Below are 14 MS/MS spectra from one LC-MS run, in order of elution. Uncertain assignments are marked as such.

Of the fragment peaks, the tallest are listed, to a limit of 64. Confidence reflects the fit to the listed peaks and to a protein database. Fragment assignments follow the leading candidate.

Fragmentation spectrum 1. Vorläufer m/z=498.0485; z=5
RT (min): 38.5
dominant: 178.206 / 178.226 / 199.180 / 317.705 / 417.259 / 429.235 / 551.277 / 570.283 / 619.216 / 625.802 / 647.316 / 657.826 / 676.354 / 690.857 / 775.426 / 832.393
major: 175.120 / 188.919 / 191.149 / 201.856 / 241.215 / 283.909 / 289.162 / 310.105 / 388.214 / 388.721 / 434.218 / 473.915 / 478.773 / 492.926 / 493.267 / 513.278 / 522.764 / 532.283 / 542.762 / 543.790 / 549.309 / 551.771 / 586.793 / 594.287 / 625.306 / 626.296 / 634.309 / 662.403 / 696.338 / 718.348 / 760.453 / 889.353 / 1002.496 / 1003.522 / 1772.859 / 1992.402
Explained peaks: 175.120 is y1; 289.162 is y2; 522.764 is y8(2+); 551.277 is y9(2+); 586.793 is y10(2+); 429.235 is b6(2+); 478.773 is b7(2+); 657.826 is b11(2+); 513.278 is y4-NH3; 542.762 is y9-NH3(2+)
Match: K[GG]KTTHFVEGGDAGNREDQINR
Confidence in the match: low
Other contenders: KK[GG]TTHFVEGGDAGNREDQINR (very low)
The peaks do not settle the modification site.
Species: Homo sapiens
Measured neutral mass: 2485.206 Da

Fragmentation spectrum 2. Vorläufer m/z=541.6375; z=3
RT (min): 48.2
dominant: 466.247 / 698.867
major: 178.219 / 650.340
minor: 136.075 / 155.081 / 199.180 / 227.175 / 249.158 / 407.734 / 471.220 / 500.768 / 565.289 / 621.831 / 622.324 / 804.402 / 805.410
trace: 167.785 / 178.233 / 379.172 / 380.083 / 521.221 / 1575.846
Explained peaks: 407.734 is y6(2+); 500.768 is y8(2+); 565.289 is y9(2+); 621.831 is y10(2+); 650.340 is y11(2+); 698.867 is y12(2+); 466.247 is y12(3+); 227.175 is b2; 199.180 is a2; 155.081 is internal PG
Match: LLPGLEADSK[GG]PGRR
Confidence in the match: fairly high
Species: Homo sapiens
Measured neutral mass: 1621.891 Da

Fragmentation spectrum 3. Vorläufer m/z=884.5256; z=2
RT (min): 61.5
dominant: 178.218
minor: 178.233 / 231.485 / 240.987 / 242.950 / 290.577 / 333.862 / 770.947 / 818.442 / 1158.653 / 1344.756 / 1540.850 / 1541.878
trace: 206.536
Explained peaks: 818.442 is y6; 1158.653 is y9; 1344.756 is y11; 770.947 is y13(2+)
Match: KVPVSVNLLSK[GG]NLSR
Confidence in the match: fairly high
Species: Homo sapiens
Measured neutral mass: 1767.037 Da

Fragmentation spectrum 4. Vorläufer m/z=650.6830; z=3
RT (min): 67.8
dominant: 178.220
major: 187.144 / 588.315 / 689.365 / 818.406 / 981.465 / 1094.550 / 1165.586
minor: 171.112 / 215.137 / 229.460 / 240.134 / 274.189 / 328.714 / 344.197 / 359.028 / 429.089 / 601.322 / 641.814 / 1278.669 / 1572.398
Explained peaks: 588.315 is y5; 689.365 is y6; 818.406 is y7; 981.465 is y8; 1094.550 is y9; 1165.586 is y10; 1278.669 is y11; 171.112 is b2; 240.134 is b3-H2O
Match: VASATK[GG]IALYETPTGWK
Confidence in the match: high
Species: Homo sapiens
Measured neutral mass: 1949.027 Da

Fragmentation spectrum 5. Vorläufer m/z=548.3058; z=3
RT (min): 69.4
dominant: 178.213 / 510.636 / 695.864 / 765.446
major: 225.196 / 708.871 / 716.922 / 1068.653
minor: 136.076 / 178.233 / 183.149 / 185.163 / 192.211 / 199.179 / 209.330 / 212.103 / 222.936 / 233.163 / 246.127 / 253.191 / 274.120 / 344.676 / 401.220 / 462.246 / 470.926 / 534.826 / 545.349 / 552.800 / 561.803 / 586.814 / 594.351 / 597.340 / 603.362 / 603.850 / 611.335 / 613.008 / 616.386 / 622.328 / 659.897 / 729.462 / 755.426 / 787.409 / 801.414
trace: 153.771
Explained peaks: 545.349 is y5; 729.462 is y7; 1068.653 is y10; 534.826 is y10(2+)
Match: MLC[Carbamidomethyl]AVLEPALNVKGK
Confidence in the match: low
Measured neutral mass: 1641.896 Da

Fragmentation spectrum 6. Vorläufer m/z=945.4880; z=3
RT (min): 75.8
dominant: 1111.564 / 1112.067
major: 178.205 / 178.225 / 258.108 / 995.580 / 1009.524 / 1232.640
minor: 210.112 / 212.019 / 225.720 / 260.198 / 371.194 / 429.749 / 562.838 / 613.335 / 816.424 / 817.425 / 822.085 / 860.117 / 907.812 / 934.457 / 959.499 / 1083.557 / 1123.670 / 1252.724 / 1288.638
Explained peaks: 260.198 is y2; 995.580 is y9; 1123.670 is y10; 1252.724 is y11; 816.424 is y14(2+); 1009.524 is y18(2+); 1111.564 is y20(2+); 1232.640 is y21(2+); 258.108 is b3; 371.194 is b4; 613.335 is b5; 817.425 is b7; 1112.067 is y20(2+) 13C
Match: AGEIK[GG]GFTGIDSEYEKPEAPELVLK
Confidence in the match: fairly high
Species: Homo sapiens
Measured neutral mass: 2833.442 Da

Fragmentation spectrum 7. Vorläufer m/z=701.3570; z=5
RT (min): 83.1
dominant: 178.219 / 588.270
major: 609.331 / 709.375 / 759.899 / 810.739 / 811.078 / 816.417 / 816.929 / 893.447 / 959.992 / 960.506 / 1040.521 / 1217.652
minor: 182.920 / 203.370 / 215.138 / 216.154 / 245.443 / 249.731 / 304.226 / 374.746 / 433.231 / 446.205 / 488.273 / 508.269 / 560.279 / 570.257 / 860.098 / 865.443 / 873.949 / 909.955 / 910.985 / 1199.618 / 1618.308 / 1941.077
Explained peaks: 1217.652 is y9; 609.331 is y9(2+); 709.375 is y11(2+); 759.899 is y12(2+); 873.949 is y14(2+); 959.992 is y16(2+); 893.447 is b9; 1040.521 is b10; 865.443 is y14-NH3(2+); 560.279 is b11-H2O(2+); 446.205 is internal FPSN
Match: GETHQGIGLFPSNFVTADLTAEPEMIKTEKK[GG]
Confidence in the match: very low
Other contenders: GETHQGIGLFPSNFVTADLTAEPEMIKTEK[GG]K (very low); GETHQGIGLFPSNFVTADLTAEPEMIK[GG]TEKK (very low)
The peaks do not settle the modification site.
Measured neutral mass: 3501.749 Da

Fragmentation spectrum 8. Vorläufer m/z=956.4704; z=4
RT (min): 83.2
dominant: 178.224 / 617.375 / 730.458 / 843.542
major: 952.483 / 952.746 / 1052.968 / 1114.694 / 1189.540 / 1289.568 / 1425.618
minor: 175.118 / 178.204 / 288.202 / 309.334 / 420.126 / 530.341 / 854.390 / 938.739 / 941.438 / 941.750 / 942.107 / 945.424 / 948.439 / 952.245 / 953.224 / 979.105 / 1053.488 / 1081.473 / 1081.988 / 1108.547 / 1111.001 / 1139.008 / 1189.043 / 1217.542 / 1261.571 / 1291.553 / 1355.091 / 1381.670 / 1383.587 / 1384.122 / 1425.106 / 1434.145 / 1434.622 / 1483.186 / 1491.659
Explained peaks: 175.118 is y1; 288.202 is y2; 530.341 is y3; 617.375 is y4; 730.458 is y5; 843.542 is y6; 1114.694 is y9; 1052.968 is b18(2+); 1081.473 is b19(2+); 1189.043 is b22(2+); 1217.542 is b23(2+); 1289.568 is b25(2+); 1355.091 is b26(2+); 1383.587 is b27(2+); 1434.145 is b28(2+); 1425.106 is b28-H2O(2+); 1425.618 is b28-NH3(2+); 1189.540 is b22(2+) 13C
Match: KEAESC[Carbamidomethyl]DC[Carbamidomethyl]LQGFQLTHSLGGGTGSGMGTLLISK[GG]IR
Confidence in the match: medium
Other contenders: KEAESC[Carbamidomethyl]DC[Carbamidomethyl]LQGFQLTHSLGGGTGSGMGTLLLSK[GG]IR (very low)
These differ only by I and L, which have the same mass.
Measured neutral mass: 3821.852 Da

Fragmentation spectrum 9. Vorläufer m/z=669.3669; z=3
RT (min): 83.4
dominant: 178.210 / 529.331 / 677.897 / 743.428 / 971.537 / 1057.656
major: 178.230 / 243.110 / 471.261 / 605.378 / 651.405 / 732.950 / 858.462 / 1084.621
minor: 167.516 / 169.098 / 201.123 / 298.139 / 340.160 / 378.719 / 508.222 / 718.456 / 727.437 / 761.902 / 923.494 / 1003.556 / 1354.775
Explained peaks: 605.378 is y5; 718.456 is y6; 1057.656 is y8; 529.331 is y8(2+); 1354.775 is y11; 677.897 is y11(2+); 727.437 is y12(2+); 243.110 is b3; 298.139 is internal PAE
Match: AGNFYVPAEPK[GG]LAFVIR
Confidence in the match: fairly high
Species: Homo sapiens
Measured neutral mass: 2005.079 Da

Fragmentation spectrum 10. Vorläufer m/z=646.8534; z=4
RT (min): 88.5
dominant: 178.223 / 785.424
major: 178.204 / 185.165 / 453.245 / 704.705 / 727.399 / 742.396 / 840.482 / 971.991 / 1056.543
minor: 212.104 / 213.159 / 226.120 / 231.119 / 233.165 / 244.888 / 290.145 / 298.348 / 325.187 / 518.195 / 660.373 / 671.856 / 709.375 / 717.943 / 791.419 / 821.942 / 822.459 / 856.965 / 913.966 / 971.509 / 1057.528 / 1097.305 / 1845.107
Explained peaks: 290.145 is y2; 671.856 is y11(2+); 856.965 is y14(2+); 913.966 is y15(2+); 971.509 is y16(2+); 1056.543 is y18(2+); 704.705 is y18(3+); 742.396 is y19(3+); 791.419 is y20(3+); 213.159 is b2; 185.165 is a2
Match: LVFLGLDNAGK[GG]TTLLHMLKDDR
Confidence in the match: fairly high
Measured neutral mass: 2583.384 Da

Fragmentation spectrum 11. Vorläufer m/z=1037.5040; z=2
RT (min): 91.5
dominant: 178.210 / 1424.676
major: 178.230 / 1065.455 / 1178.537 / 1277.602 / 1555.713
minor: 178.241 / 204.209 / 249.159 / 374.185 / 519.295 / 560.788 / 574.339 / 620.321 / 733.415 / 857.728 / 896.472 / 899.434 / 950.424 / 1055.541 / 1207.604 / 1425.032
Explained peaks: 950.424 is y8; 1065.455 is y9; 1178.537 is y10; 1277.602 is y11; 1424.676 is y12; 1555.713 is y13; 899.434 is y14(2+); 519.295 is b3; 896.472 is b6; 249.159 is a2; 374.185 is internal K[GG]M; 620.321 is internal K[GG]MFV
Match: YIK[GG]MFVLDEADEMLSR
Confidence in the match: fairly high
Species: Homo sapiens
Measured neutral mass: 2072.993 Da

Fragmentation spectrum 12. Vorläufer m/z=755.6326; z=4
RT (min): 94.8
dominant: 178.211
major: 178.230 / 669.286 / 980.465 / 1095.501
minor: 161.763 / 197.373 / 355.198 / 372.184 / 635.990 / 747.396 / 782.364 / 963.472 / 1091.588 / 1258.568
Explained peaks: 669.286 is y5; 782.364 is y6; 980.465 is y8; 1095.501 is y9; 1258.568 is y10; 747.396 is b7; 355.198 is b4-H2O
Match: SALTVQFVQGIFVEK[GG]YDPTIEDSYR
Confidence in the match: fairly high
Measured neutral mass: 3018.501 Da

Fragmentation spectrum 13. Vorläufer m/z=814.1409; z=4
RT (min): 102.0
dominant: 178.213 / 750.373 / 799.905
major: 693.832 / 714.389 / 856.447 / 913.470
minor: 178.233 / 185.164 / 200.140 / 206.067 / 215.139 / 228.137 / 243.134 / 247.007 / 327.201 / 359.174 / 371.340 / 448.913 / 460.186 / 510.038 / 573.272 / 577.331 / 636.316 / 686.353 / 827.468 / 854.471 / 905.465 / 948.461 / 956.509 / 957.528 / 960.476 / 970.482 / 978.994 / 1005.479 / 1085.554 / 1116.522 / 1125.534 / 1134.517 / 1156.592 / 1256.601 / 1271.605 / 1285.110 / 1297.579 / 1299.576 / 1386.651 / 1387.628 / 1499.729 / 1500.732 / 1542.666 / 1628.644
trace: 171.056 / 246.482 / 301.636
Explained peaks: 577.331 is y4; 714.389 is y5; 827.468 is y6; 956.509 is y7; 1085.554 is y8; 1156.592 is y9; 636.316 is y10(2+); 1386.651 is y11; 693.832 is y11(2+); 1499.729 is y12; 750.373 is y12(2+); 799.905 is y13(2+); 856.447 is y14(2+); 913.470 is y15(2+); 978.994 is y16(2+); 243.134 is b2; 460.186 is b4; 573.272 is b5; 686.353 is b6; 1005.479 is b9; 1134.517 is b10; 1297.579 is b11; 1542.666 is b13; 970.482 is y16-NH3(2+); 215.139 is a2; 200.140 is internal NL-CO; 228.137 is internal NL; 327.201 is internal NLV; 359.174 is internal MNL; 1500.732 is y12 13C
Match: IEGC[Carbamidomethyl]IIGFDEYMNLVLDDAEEIHSK[GG]TK
Confidence in the match: high
Species: Homo sapiens
Measured neutral mass: 3252.534 Da

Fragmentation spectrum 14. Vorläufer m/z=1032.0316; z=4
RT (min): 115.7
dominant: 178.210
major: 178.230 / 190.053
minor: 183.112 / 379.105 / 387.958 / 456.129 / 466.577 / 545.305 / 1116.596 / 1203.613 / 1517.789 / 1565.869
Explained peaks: 545.305 is y5; 1116.596 is y10; 1203.613 is y11; 1517.789 is y14; 190.053 is b1
Match: [Acetyl]-M[Oxidation]MPTPVILLK[GG]EGTDSSQGIPQLVSNISAC[Carbamidomethyl]QVIAEAVR
Confidence in the match: low
Measured neutral mass: 4124.097 Da

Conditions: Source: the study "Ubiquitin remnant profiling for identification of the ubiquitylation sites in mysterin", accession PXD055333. The sample was taken from Homo sapiens. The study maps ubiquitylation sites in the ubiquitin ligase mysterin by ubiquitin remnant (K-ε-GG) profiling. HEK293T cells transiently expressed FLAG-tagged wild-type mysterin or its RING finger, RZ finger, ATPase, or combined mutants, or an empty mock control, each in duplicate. Recorded for this sample: strain: HEK293T; material: cells; genotype: mysterin wild type overexpression; extract: K-ε-GG ubiquitin remnant peptide enrichment. Proteolytic enzyme: trypsin. Acquired on Orbitrap Fusion Lumos with HCD.